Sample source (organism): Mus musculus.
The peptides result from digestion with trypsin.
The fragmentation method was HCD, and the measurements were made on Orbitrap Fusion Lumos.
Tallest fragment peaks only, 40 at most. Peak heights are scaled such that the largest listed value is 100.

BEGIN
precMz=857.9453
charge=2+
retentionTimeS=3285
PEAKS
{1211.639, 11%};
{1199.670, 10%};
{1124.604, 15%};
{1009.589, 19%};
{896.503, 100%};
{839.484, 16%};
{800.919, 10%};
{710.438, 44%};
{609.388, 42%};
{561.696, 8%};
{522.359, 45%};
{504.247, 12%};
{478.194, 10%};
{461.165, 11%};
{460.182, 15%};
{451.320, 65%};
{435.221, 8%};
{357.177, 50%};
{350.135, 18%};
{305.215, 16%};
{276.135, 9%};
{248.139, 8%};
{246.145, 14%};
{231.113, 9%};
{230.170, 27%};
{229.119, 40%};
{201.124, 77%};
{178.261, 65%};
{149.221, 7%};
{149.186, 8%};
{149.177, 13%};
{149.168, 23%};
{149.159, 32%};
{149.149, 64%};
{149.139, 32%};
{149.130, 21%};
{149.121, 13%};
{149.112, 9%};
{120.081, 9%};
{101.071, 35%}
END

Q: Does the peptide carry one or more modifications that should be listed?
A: Yes. Present: a TMTpro tag on K13.

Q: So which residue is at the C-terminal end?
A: Lysine, i.e. K.

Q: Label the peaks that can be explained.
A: 451.320 = y1 +K(+304.21), 522.359 = y2 +A, 609.388 = y3 +S, 710.438 = y4 +T, 839.484 = y5 +E, 896.503 = y6 +G, 1009.589 = y7 +I, 1124.604 = y8 +D, 1211.639 = y9 +S, 229.119 = b2 +DL, 357.177 = b3 +Q, 504.247 = b4 +F, 201.124 = a2, 248.139 = QF-CO internal, 276.135 = QF internal, 350.135 = FSD internal, 478.194 = QFSD internal, 101.071 = imm. Q, 120.081 = imm. F, 305.215 = tag ion

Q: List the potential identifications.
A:
  DLQFSDIGETSAK(+304.21) - 99%

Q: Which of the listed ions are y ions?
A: y1, y2, y3, y4, y5, y6, y7, y8 and y9.